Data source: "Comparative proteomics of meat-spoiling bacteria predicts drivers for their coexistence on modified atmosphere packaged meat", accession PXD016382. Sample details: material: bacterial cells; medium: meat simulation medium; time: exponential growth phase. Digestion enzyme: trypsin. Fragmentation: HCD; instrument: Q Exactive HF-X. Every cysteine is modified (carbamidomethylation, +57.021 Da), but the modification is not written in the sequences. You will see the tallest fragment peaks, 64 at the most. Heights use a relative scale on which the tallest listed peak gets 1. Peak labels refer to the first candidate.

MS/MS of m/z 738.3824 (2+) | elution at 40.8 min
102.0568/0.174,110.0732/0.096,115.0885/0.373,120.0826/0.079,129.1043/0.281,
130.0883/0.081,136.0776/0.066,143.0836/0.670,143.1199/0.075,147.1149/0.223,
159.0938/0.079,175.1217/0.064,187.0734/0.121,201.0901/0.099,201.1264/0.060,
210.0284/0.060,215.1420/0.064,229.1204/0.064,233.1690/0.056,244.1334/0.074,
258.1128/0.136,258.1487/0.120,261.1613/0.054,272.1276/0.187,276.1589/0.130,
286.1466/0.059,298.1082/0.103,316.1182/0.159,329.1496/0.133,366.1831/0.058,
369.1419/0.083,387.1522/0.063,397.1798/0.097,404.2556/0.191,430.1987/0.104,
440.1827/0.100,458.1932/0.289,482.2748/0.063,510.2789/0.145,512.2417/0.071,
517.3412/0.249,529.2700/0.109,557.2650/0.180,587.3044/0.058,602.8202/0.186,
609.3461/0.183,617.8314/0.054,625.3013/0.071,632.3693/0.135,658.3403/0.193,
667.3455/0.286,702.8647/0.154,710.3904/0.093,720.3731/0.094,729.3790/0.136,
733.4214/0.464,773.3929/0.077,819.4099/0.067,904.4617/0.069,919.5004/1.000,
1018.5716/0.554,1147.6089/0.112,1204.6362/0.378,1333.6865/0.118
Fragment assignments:
- imm E, 102.0568
- a2, 115.0885
- y1-H2O, 129.1043
- y1-NH3, 130.0883
- b2, 143.0836
- y1, 147.1149
- imm W, 159.0938
- internal EG, 187.0734
- internal AE, 201.0901
- internal EV-CO, 201.1264
- internal EV, 229.1204
- a3, 244.1334
- internal AEG, 258.1128
- y2-H2O, 258.1487
- b3, 272.1276
- y2, 276.1589
- internal EGE-H2O, 298.1082
- internal EGE, 316.1182
- b4, 329.1496
- y3, 404.2556
- a5, 430.1987
- b5-H2O, 440.1827
- b5, 458.1932
- y4, 517.3412
- a6, 529.2700
- b6, 557.2650
- y10²⁺, 602.8202
- y5, 632.3693
- y11-H2O²⁺, 658.3403
- y11²⁺, 667.3455
- y12²⁺, 702.8647
- parent-H2O²⁺, 729.3790
- y6, 733.4214
- y7, 919.5004
- y8, 1018.5716
- y9, 1147.6089
- y10, 1204.6362
- y11, 1333.6865
Sequence: AAEGEVWTDLKEK - 0.99
PTMs: none
Calculated monoisotopic mass: 1474.7304 Da
Intensity explained: 80%
Cleavages seen: 12 of 12
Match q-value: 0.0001
Protein's organism: Brochothrix thermosphacta
Residues whose order the peaks leave open: none